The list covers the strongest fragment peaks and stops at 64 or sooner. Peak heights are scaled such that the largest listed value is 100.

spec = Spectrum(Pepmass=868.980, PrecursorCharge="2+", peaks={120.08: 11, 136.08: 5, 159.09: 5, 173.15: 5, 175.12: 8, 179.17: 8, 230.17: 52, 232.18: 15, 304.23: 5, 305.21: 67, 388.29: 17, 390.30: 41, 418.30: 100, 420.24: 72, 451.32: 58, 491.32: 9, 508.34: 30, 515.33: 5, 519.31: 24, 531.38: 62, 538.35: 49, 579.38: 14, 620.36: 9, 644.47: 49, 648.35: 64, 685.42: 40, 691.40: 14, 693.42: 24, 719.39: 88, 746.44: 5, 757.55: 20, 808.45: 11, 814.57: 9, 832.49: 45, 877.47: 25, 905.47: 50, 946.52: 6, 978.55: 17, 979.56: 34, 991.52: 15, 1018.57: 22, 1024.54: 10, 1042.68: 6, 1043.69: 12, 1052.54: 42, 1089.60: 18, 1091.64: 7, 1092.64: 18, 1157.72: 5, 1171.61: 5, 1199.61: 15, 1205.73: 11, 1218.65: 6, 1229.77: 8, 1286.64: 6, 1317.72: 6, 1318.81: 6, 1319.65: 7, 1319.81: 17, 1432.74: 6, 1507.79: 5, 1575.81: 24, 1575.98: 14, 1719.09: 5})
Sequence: (+304.21)-DVEAWFFSK(+304.21)
Match probability: 0.99
Mods: a TMTpro tag on the N-terminus and a TMTpro tag on K9; Theoretical neutral mass: 1735.9431 Da; Intensity explained: 52%; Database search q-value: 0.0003; Protein's organism: Mus musculus; Measured neutral mass: 1735.945 Da
Ions assigned:
- 451.32: y1
- 538.35: y2
- 685.42: y3
- 832.49: y4
- 1018.57: y5
- 1089.60: y6
- 1218.65: y7
- 1317.72: y8
- 420.24: b1
- 519.31: b2
- 648.35: b3
- 719.39: b4
- 905.47: b5
- 1052.54: b6
- 1199.61: b7
- 1286.64: b8
- 491.32: a2
- 620.36: a3
- 691.40: a4
- 877.47: a5
- 1024.54: a6
- 1171.61: a7
- 120.08: imm F
- 159.09: imm W
- 305.21: cleaved tag

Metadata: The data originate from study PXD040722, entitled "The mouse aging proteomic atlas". Taxonomy: Mus musculus. Conditions of this sample: strain: C57BL/6J; genotype: wild type; mixed in run: ages 6, 15, 24 and 30 months. The digestion used trypsin. Instrument of acquisition: Orbitrap Fusion Lumos.